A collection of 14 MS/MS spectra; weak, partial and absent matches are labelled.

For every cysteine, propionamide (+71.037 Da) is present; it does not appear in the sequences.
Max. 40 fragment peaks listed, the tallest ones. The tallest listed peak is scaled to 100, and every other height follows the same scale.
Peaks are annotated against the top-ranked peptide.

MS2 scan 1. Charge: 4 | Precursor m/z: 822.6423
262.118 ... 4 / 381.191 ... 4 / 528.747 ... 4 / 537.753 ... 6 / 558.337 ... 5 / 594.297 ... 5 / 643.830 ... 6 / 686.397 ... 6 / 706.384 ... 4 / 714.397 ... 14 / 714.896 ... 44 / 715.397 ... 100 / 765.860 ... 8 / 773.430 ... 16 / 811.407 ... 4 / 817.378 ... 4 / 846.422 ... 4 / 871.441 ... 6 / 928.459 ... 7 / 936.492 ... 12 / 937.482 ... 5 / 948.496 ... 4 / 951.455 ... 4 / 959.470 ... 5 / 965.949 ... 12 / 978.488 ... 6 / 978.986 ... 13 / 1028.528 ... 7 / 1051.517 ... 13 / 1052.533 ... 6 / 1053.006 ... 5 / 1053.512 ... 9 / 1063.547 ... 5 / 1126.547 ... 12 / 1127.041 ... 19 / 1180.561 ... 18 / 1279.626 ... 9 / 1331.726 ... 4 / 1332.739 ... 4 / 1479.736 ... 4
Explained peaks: {"817.378": "y13 2+", "965.949": "y16 2+"}
Putative peptide: GTPSDGVSLSNLTQPSLTATDQQQQEEHYR
Conf.: 60%

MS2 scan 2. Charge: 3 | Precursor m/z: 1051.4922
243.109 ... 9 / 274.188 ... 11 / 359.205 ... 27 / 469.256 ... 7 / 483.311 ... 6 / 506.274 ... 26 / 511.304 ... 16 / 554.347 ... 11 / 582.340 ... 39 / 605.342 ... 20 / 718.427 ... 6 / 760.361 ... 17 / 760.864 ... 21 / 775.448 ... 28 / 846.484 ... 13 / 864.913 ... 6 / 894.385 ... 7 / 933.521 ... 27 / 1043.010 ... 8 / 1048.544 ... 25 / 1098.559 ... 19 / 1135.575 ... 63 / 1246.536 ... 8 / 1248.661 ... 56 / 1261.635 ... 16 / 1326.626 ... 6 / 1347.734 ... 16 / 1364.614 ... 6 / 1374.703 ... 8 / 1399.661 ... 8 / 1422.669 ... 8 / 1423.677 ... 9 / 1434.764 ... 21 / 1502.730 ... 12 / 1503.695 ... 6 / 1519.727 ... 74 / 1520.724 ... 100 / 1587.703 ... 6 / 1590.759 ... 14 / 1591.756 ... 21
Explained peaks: {"359.205": "y3", "506.274": "y4", "605.342": "y5", "718.427": "y6", "775.448": "y7", "846.484": "y8", "933.521": "y9", "1048.544": "y10", "1135.575": "y11", "1248.661": "y12", "1347.734": "y13", "1434.764": "y14", "243.109": "b3", "1587.703": "b17", "894.385": "b19-H2O 2+"}
Putative peptide: GQGIAAQMGHFSGSSGNMSVLSDSAGIVFPSR
Conf.: 90%
PTMs: none | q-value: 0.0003 | Source protein: NHS-like protein 1 (NHSL1, Q5SYE7) | Protein positions: 288-319

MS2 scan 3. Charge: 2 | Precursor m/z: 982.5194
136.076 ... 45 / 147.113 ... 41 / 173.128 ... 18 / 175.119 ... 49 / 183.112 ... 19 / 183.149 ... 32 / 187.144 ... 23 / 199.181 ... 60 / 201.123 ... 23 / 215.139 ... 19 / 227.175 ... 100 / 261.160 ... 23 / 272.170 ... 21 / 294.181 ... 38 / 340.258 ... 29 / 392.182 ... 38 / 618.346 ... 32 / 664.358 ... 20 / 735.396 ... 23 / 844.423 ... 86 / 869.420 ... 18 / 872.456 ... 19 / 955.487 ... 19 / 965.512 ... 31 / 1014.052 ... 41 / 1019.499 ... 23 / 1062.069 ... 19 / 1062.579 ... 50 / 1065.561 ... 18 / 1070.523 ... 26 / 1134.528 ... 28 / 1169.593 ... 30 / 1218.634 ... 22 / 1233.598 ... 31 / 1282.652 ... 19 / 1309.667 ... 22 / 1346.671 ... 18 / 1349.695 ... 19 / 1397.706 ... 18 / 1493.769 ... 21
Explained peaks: {"147.113": "y1", "294.181": "y2", "664.358": "y6", "735.396": "y7", "872.456": "y8", "1019.499": "y9", "1134.528": "y10", "1233.598": "y11", "1346.671": "y12", "869.420": "y15 2+", "227.175": "b2", "340.258": "b3", "618.346": "b5", "1070.523": "y10-CH4SO", "1169.593": "y11-CH4SO", "1397.706": "y13-CH4SO", "1282.652": "b11-H2O", "199.181": "a2", "261.160": "internal IF", "392.182": "internal IYD", "136.076": "immonium Y"}
Putative peptide: LIIYDIVDM(ox)HAAADIFK
Conf.: 99%
PTMs: oxidation on M9 | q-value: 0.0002 | Source protein: Cohesin subunit SA-1 (STAG1, Q8WVM7) | Protein positions: 875-891

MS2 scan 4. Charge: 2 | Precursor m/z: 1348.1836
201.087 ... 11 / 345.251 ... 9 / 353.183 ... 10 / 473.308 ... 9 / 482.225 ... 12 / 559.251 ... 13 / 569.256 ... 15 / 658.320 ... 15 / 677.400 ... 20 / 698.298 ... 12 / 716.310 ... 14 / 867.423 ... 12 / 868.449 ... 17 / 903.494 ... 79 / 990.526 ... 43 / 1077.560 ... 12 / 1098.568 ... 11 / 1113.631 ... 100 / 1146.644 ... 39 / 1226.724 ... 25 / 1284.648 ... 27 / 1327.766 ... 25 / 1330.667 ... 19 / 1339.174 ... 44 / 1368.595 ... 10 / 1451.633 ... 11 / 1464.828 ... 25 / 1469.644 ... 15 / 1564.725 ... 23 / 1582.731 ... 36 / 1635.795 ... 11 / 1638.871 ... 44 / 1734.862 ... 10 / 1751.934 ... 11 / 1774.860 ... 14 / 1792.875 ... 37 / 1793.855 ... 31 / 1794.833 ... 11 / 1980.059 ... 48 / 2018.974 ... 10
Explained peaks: {"345.251": "y3", "473.308": "y4", "677.400": "y6", "903.494": "y8", "1113.631": "y10", "1226.724": "y11", "1327.766": "y12", "1464.828": "y13", "1638.871": "y14", "1751.934": "y15", "1980.059": "y17", "990.526": "y17 2+", "1098.568": "y19 2+", "716.310": "b7", "1368.595": "b12", "1469.644": "b13", "1582.731": "b14", "1792.875": "b16", "2018.974": "b18", "353.183": "b4-H2O", "482.225": "b5-H2O", "569.256": "b6-H2O", "698.298": "b7-H2O", "1451.633": "b13-H2O", "1564.725": "b14-H2O", "1774.860": "b16-H2O", "1339.174": "precursor-H2O 2+", "201.087": "internal AE", "559.251": "internal PEGFQ", "658.320": "internal PEGFQV"}
Putative peptide: EGLAESEPMICHTLPLPEGFQVVK
Conf.: 99%
PTMs: only the fixed ones | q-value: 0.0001 | Source protein: Transcriptional repressor CTCF (CTCF, P49711) | Protein positions: 145-168

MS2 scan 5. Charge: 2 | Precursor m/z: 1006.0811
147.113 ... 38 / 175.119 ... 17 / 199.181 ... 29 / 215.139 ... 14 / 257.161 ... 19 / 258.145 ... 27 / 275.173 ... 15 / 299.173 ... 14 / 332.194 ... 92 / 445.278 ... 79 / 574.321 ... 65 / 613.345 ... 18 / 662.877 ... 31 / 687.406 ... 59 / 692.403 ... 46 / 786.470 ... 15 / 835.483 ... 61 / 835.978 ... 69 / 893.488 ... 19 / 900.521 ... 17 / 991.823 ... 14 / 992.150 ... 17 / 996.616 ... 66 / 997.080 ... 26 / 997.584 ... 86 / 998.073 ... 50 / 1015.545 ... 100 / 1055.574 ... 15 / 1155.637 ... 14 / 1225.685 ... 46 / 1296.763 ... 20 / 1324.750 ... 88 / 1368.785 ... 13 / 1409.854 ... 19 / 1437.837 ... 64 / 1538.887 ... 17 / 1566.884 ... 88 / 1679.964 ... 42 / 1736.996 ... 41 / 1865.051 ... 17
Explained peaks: {"147.113": "y1", "275.173": "y2", "332.194": "y3", "445.278": "y4", "574.321": "y5", "687.406": "y6", "786.470": "y7", "996.616": "y9", "1368.785": "y12", "835.483": "y15 2+", "900.521": "b8", "1015.545": "b9", "1225.685": "b11", "613.345": "b11 2+", "1324.750": "b12", "662.877": "b12 2+", "1437.837": "b13", "1566.884": "b14", "1679.964": "b15", "1736.996": "b16", "1865.051": "b17", "257.161": "y2-H2O", "258.145": "y2-NH3", "199.181": "a2", "1296.763": "a12", "1538.887": "a14", "997.080": "precursor-H2O 2+", "215.139": "internal LT", "299.173": "internal LGQ", "835.978": "y15 2+ M+1"}
Putative peptide: IIDTSLTRDPLVIELGQK
Conf.: 99%
PTMs: none | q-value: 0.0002 | Source protein: Peptidyl-prolyl cis-trans isomerase FKBP11 (FKBP11, Q9NYL4) | Protein positions: 73-90

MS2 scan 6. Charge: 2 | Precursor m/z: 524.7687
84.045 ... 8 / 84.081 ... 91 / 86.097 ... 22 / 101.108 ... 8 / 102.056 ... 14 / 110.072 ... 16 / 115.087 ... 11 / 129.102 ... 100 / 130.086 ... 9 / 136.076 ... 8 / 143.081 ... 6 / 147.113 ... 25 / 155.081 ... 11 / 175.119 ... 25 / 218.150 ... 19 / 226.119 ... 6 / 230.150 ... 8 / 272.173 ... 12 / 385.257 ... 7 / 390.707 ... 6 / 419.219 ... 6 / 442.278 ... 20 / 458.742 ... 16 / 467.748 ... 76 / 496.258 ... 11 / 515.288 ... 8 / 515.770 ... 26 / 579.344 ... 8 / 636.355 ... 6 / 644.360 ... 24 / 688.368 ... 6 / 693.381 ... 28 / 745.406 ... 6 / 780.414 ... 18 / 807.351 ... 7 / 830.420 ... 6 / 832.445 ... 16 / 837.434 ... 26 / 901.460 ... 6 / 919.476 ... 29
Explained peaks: {"175.119": "y1", "385.257": "y3", "442.278": "y4", "636.355": "y6", "693.381": "y7", "780.414": "y8", "390.707": "y8 2+", "837.434": "y9", "419.219": "y9 2+", "467.748": "y10 2+", "496.258": "y11 2+", "458.742": "y10-H2O 2+", "155.081": "internal GP", "86.097": "immonium L/I", "110.072": "immonium H"}
Putative peptide: GGPGSGGHGPLR
Conf.: 99%
PTMs: none | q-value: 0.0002 | Source protein: Zinc finger protein 687 (ZNF687, Q8N1G0) | Protein positions: 1102-1113

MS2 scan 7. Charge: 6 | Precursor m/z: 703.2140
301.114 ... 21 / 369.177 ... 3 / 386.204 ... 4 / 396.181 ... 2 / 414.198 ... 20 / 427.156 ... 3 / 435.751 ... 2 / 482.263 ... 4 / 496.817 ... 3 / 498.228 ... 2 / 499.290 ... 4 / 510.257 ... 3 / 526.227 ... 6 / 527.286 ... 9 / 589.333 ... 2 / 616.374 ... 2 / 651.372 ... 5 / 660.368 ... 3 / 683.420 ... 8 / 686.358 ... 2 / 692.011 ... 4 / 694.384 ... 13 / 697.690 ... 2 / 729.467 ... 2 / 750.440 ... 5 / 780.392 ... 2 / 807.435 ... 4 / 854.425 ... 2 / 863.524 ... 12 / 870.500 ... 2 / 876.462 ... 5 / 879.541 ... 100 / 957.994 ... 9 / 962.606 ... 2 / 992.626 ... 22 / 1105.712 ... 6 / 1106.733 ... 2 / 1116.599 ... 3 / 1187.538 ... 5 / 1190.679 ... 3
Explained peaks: {"870.500": "y8", "435.751": "y8 2+", "780.392": "b14-NH3 2+"}
Putative peptide: HPISEELETPIKDSHLIPTPQAPSIAFPLANPPVAPHPR
Conf.: 45%

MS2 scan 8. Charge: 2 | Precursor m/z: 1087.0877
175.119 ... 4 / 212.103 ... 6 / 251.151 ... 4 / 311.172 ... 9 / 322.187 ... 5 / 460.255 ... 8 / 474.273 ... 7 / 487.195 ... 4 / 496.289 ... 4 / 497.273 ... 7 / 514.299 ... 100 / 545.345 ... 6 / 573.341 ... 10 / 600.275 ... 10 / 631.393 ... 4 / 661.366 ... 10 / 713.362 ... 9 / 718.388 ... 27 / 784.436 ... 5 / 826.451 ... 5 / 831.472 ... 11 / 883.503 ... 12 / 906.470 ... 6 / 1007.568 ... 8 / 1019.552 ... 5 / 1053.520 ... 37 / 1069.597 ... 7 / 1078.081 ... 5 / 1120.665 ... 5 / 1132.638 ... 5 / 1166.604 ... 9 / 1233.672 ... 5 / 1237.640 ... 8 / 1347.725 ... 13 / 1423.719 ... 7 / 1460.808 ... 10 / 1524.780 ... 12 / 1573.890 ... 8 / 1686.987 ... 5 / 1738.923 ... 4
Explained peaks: {"175.119": "y1", "661.366": "y6", "718.388": "y7", "906.470": "y9", "1019.552": "y10", "1132.638": "y11", "1233.672": "y12", "1347.725": "y13", "1460.808": "y14", "1573.890": "y15", "1686.987": "y16", "487.195": "b4", "600.275": "b5", "713.362": "b6", "826.451": "b7", "1078.081": "precursor-H2O 2+"}
Putative peptide: YGHELLINTLITSGADTAKR
Conf.: 99%
PTMs: none | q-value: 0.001 | Source protein: Serine/threonine-protein phosphatase 6 regulatory ankyrin repeat subunit A (ANKRD28, O15084) | Protein positions: 349-368

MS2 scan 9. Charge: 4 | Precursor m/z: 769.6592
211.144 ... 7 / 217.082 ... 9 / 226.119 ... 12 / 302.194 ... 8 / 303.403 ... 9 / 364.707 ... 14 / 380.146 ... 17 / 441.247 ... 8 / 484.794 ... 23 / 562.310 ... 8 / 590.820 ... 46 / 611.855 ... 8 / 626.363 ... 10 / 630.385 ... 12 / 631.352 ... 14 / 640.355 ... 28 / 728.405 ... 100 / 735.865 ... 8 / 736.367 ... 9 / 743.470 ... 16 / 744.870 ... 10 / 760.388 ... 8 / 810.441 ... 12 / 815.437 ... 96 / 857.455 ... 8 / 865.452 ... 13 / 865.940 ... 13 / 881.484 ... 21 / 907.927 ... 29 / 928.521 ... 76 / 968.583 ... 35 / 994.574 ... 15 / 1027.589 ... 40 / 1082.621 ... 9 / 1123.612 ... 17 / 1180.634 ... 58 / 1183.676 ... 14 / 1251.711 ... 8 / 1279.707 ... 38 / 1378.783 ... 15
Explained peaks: {"630.385": "y5", "743.470": "y6", "968.583": "y8", "484.794": "y8 2+", "1082.621": "y9", "1183.676": "y10", "928.521": "b8", "744.870": "b13 2+", "865.452": "b15 2+", "735.865": "b13-H2O 2+", "736.367": "b13-NH3 2+"}
Putative peptide: KKTQAEIEQEMATLQYTNPQLLEQLK
Conf.: 90%
PTMs: none | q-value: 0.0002 | Source protein: pre-mRNA 3' end processing protein WDR33 (WDR33, Q9C0J8) | Protein positions: 535-560

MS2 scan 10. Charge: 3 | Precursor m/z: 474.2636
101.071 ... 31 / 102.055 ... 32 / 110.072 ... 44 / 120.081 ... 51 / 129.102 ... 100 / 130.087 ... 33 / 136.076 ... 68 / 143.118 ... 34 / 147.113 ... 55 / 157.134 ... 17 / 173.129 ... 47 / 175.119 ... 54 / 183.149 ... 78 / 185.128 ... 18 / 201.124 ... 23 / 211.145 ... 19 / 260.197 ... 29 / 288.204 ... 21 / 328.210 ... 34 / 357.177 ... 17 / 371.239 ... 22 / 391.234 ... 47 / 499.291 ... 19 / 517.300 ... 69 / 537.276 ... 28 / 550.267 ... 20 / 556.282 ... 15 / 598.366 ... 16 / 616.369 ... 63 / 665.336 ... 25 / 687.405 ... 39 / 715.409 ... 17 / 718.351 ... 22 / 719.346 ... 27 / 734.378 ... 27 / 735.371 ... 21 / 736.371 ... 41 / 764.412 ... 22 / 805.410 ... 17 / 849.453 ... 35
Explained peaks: {"147.113": "y1", "260.197": "y2", "517.300": "y4", "616.369": "y5", "687.405": "y6", "734.378": "b6", "805.410": "b7", "129.102": "y1-H2O", "130.087": "y1-NH3", "499.291": "y4-H2O", "357.177": "internal VEQ", "101.071": "immonium Q", "102.055": "immonium E", "136.076": "immonium Y"}
Putative peptide: LKEYEAAVEQLK
Conf.: 90%
PTMs: none | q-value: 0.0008

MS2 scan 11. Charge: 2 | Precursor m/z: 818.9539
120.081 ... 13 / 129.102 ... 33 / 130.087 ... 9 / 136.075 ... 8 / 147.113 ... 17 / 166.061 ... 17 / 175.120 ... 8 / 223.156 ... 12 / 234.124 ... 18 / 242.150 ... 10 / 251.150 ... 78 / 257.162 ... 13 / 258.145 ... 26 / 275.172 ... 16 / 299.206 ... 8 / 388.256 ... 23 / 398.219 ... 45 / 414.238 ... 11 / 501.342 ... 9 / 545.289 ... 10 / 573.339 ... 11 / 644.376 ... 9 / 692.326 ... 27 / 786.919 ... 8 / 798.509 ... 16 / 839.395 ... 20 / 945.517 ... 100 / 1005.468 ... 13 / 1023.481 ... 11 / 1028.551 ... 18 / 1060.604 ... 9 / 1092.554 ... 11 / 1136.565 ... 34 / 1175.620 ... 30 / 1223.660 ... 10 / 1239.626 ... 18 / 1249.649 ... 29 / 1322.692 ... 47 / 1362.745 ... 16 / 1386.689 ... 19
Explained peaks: {"147.113": "y1", "275.172": "y2", "388.256": "y3", "501.342": "y4", "798.509": "y7", "1060.604": "y9", "1223.660": "y10", "299.206": "b3", "414.238": "b4", "692.326": "b6", "839.395": "b7", "1023.481": "b9", "1136.565": "b10", "1249.649": "b11", "1362.745": "b12", "129.102": "y1-H2O", "130.087": "y1-NH3", "257.162": "y2-H2O", "258.145": "y2-NH3", "1005.468": "b9-H2O", "120.081": "immonium F", "136.075": "immonium Y"}
Putative peptide: KGIDYDFPSLILQK
Conf.: 99%
PTMs: none | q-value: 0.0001 | Source protein: MKI67 FHA domain-interacting nucleolar phosphoprotein (NIFK, Q9BYG3) | Protein positions: 179-192

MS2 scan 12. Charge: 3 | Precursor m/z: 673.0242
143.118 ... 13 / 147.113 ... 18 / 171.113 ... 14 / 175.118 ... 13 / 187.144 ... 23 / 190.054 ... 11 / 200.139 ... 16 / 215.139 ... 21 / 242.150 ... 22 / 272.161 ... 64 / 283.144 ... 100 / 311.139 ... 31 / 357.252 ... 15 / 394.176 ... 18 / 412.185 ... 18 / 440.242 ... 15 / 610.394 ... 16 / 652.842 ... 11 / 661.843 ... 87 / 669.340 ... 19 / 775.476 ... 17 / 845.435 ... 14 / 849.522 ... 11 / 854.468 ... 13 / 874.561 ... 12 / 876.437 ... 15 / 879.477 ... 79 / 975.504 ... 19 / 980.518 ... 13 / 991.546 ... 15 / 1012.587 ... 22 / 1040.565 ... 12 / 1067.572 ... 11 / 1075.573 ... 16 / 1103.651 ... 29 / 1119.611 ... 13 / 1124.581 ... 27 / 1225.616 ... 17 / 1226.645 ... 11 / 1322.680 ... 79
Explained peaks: {"147.113": "y1", "669.340": "y5", "879.477": "y7", "440.242": "y7 2+", "980.518": "y8", "1124.581": "y10", "1225.616": "y11", "1322.680": "y12", "661.843": "y12 2+", "311.139": "b2", "412.185": "b3", "652.842": "y12-H2O 2+", "394.176": "b3-H2O", "283.144": "a2", "143.118": "internal LG-CO", "171.113": "internal LG", "187.144": "internal TL-CO", "215.139": "internal TL", "272.161": "internal TLG"}
Putative peptide: YFTLGLPTGSTPLGCYKK
Conf.: 99%
PTMs: only the fixed ones | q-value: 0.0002

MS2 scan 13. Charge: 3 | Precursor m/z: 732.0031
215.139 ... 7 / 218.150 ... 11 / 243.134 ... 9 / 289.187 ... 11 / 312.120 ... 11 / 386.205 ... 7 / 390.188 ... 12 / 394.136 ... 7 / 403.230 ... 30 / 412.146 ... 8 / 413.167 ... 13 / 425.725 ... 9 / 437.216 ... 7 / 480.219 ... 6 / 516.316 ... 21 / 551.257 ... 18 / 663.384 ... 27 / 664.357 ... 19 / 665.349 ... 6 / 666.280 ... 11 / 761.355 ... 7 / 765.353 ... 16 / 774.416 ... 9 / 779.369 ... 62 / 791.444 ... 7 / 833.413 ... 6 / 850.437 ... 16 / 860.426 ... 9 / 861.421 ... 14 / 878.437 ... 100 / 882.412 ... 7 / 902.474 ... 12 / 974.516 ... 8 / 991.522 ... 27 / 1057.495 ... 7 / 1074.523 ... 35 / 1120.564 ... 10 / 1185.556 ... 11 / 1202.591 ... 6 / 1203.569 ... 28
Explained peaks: {"882.412": "y17 2+", "312.120": "b3-H2O", "413.167": "b4-H2O"}
Putative peptide: (ac)-ADTTPNGPQGAGAVQFM(ox)MTNK
Conf.: 35%
Also possible: (ac)-ADTTPNGPQGAGAVQFMM(ox)TNK (confidence 25%)

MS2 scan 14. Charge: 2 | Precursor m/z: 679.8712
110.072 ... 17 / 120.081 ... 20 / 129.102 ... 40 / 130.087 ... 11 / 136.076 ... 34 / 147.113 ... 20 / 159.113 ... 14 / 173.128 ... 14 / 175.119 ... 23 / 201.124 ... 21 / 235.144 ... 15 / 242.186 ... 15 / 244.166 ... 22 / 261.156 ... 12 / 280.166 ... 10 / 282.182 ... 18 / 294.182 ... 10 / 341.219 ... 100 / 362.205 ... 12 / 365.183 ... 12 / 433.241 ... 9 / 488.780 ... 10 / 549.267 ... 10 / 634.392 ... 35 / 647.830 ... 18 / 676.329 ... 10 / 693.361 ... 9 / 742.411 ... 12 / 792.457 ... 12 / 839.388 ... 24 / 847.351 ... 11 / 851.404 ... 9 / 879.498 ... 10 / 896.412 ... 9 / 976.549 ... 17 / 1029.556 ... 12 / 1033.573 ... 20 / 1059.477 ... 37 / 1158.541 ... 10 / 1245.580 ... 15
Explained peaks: {"147.113": "y1", "244.166": "y2", "341.219": "y3", "634.392": "y6", "792.457": "y8", "879.498": "y9", "976.549": "y10", "488.780": "y10 2+", "1033.573": "y11", "129.102": "y1-H2O", "130.087": "y1-NH3", "365.183": "b4-H2O", "549.267": "b6-H2O", "294.182": "internal PPV"}
Putative peptide: EPVGPSSAPPVPPK
Conf.: 99%
PTMs: none | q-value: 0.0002 | Source protein: Regulation of nuclear pre-mRNA domain-containing protein 2 (RPRD2, Q5VT52) | Protein positions: 1208-1221

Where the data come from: The sample originates from Homo sapiens. Cleavage enzyme: trypsin. These are HCD spectra acquired on Q Exactive HF.